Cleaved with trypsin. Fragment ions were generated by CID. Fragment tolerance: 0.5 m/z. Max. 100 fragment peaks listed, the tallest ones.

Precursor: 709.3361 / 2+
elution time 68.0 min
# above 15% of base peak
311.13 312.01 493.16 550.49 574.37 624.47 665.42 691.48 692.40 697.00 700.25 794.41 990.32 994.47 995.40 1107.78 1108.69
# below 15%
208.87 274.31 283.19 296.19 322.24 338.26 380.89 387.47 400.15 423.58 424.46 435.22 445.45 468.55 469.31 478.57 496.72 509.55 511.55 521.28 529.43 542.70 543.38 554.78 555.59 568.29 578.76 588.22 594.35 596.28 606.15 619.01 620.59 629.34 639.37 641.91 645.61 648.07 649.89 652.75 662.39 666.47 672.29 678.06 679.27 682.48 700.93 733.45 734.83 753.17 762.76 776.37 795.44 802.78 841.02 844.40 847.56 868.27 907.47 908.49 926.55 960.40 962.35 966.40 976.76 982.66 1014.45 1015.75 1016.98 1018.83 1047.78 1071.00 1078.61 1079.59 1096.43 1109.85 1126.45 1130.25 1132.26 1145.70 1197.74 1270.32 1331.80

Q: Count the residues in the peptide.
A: A total of 11 residues.

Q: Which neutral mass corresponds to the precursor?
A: 1416.658 Da = 2 × (m/z − 1.00728).

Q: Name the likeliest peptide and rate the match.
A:
* FYISLEDDLM[Oxidation]R, 95%

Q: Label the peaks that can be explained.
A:
* 283.19 = a2
* 311.13 = b2
* 322.24 = y2
* 424.46 = b3
* 435.22 = y3
* 493.16 = b4-H2O
* 550.49 = y4
* 624.47 = b5
* 665.42 = y5
* 666.47 = y5 13C
* 700.25 = prec-H2O++
* 776.37 = y6-H2O
* 794.41 = y6
* 795.44 = y6 13C
* 907.47 = y7
* 994.47 = y8
* 995.40 = y8 13C
* 1078.61 = b9-H2O
* 1096.43 = b9
* 1107.78 = y9
* 1108.69 = y9 13C